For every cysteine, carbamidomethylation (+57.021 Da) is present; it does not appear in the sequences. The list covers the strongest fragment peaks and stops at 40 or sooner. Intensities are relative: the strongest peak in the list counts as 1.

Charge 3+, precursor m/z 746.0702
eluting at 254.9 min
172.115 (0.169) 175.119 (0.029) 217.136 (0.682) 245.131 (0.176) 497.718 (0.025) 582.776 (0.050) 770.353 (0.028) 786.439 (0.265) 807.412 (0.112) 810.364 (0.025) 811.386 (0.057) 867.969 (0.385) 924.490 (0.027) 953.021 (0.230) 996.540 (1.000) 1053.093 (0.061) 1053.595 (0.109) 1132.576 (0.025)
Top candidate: MLSGLYGLLRPLDLMQPYR - 0.90
Mods: none
Monoisotopic mass: 2235.1908 Da
Precursor mass error: -0.9 ppm
Backbone bonds with an ion: 7 of 18
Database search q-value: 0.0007
From protein: UPF0246 protein PP_1289 (PP_1289, Q88NC3)
Fragment ions:
172.115 (0.169)(unknown) 175.119 (0.029)(y1) 217.136 (0.682)(a2) 245.131 (0.176)(b2) 497.718 (0.025)(unknown) 582.776 (0.050)(unknown) 770.353 (0.028)(unknown) 786.439 (0.265)(y13^2+) 807.412 (0.112)(y6) 810.364 (0.025)(unknown) 811.386 (0.057)(unknown) 867.969 (0.385)(y14^2+) 924.490 (0.027)(unknown) 953.021 (0.230)(y16^2+) 996.540 (1.000)(y17^2+) 1053.093 (0.061)(unknown) 1053.595 (0.109)(unknown) 1132.576 (0.025)(y9)

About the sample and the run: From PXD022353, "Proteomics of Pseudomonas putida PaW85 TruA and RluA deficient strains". The sample under study is from Pseudomonas putida KT2440. Conditions of this sample: strain: PaW85 (KT2440 isogenic); material: whole cells; genotype: truA deletion; medium: M9 glucose + casamino acids; time: mid-log phase. Cleaved with trypsin. The experiment used LTQ Orbitrap XL as its mass spectrometer.